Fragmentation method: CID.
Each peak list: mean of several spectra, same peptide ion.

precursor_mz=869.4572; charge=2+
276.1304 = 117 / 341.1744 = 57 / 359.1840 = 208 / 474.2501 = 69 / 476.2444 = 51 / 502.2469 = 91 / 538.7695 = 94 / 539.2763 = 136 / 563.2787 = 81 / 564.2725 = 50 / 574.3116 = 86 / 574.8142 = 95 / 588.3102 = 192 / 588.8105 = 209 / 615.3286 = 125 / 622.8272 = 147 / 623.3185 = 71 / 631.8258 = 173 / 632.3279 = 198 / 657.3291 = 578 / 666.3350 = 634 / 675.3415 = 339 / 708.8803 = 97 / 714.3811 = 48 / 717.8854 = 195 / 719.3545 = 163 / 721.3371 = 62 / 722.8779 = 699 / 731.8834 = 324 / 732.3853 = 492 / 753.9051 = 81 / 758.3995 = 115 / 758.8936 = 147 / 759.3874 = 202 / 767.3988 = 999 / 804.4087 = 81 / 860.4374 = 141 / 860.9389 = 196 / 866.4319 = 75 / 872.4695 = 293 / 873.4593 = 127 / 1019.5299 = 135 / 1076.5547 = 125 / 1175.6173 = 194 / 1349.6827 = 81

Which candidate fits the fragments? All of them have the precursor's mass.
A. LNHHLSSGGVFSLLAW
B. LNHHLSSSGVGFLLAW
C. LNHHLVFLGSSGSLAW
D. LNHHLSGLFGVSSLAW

Answer: D (LNHHLSGLFGVSSLAW). Matches (b and y ions) = 7 for A, 7 for B, 10 for C and 19 for D.

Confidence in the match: 99%
Fragment ions: 276.1304 (y2+), 359.1840 (internal-SSLA), 474.2501 (a4+), 476.2444 (y4+), 502.2469 (b4+), 538.7695 (b10++), 563.2787 (y5+), 564.2725 (y5+ iso1), 588.3102 (b11++), 588.8105 (b11++ iso1), 615.3286 (b5+), 622.8272 (b12-H2O++), 623.3185 (b12-NH3++), 631.8258 (b12++), 632.3279 (b12++ iso1), 666.3350 (b13-H2O++), 675.3415 (b13++), 719.3545 (y7+), 722.8779 (b14-H2O++), 731.8834 (b14++), 732.3853 (b14++ iso1), 758.3995 (b15-H2O++), 758.8936 (b15-NH3++), 759.3874 (b7+), 767.3988 (b15++), 860.4374 (precursor-H2O++), 860.9389 (precursor-NH3++), 866.4319 (y8+), 872.4695 (b8+), 873.4593 (b8+ iso1), 1019.5299 (b9+), 1076.5547 (b10+), 1175.6173 (b11+), 1349.6827 (b13+)